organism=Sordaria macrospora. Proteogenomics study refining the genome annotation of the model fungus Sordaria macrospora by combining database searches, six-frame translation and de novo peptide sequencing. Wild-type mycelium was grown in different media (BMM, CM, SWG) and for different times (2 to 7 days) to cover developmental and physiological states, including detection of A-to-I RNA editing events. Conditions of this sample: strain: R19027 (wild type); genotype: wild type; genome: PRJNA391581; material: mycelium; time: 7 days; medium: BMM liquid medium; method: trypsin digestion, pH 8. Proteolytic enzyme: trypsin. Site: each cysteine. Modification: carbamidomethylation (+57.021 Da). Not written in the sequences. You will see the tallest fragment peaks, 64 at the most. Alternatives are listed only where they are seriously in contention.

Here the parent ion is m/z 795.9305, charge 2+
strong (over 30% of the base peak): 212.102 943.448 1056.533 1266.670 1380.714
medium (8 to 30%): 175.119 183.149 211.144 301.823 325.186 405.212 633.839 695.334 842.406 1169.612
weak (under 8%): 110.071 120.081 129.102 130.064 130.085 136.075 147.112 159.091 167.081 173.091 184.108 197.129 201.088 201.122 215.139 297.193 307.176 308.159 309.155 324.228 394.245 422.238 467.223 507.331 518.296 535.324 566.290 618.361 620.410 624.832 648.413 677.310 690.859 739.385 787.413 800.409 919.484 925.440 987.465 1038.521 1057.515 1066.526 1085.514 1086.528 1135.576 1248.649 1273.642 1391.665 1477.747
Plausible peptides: {"LPNPLLTFEVYER": "99%"}
Modifications: none
Chemical formula: C75H115N17O21
Error: +0.7 ppm
Backbone bonds with an ion: 11 of 12
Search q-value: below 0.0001
Protein match: RhoGAP group protein (SMACR_00863, A0A8S9A0X1)
Position in protein: 1056-1068
Residues the ladder does not order: Y11-E12
Assignments:
- y10, 1266.670
- y7, 943.448
- y8, 1056.533
- y11, 1380.714
- int PN, 212.102
- b2, 211.144
- y6, 842.406
- a2, 183.149
- b3, 325.186
- y9, 1169.612
- y10^2+, 633.839
- y5, 695.334
- y1, 175.119
- b4-17, 405.212
- y4, 566.290
- b4, 422.238
- b5, 535.324
- b3-17, 308.159
- a5, 507.331
- y12^2+, 739.385
- immonium F, 120.081
- int PN-28, 184.108
- immonium Y, 136.075
- int PLL, 324.228
- y3, 467.223
- b3-18, 307.176
- a4, 394.245
- b5-17, 518.296
- y8-18, 1038.521
- a6, 620.410
- precursor-17^2+, 787.413
- int PNP, 309.155
- y10-18, 1248.649
- int LT, 215.139
- int LT-18, 197.129
- a3, 297.193
- y11^2+, 690.859
- y7-18, 925.440
- y10-18^2+, 624.832
- b6, 648.413